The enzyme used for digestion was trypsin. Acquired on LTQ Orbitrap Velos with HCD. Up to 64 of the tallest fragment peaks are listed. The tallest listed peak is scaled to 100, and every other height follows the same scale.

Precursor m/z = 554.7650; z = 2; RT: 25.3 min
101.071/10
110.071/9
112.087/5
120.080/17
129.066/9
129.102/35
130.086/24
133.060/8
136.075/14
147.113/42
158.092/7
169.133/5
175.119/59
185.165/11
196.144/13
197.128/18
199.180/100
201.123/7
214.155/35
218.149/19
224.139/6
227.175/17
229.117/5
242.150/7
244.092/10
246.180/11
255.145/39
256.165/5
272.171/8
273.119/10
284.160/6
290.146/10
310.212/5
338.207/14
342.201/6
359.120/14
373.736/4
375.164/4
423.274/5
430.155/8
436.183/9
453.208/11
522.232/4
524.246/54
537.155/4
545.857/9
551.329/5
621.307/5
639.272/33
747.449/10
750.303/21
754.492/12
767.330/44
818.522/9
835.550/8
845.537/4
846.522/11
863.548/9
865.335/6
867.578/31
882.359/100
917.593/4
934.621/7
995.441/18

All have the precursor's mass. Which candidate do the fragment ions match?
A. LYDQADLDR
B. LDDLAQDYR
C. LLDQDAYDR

C. Counting the matched b and y ions gives 3 for A, 4 for B and 10 for C.

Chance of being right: 99%
What each peak is: 101.071 -> imm Q, 112.087 -> imm R-17, 136.075 -> imm Y, 158.092 -> y1-17, 175.119 -> y1, 199.180 -> a2, 201.123 -> LD-28 internal, 227.175 -> b2, 229.117 -> LD internal, 244.092 -> DQ internal, 273.119 -> y2-17, 290.146 -> y2, 342.201 -> b3, 359.120 -> DQD internal, 375.164 -> y6-18(2+), 430.155 -> DQDA internal, 436.183 -> y3-17, 453.208 -> y3, 524.246 -> y4, 639.272 -> y5, 750.303 -> y6-17, 767.330 -> y6, 865.335 -> y7-17, 882.359 -> y7, 995.441 -> y8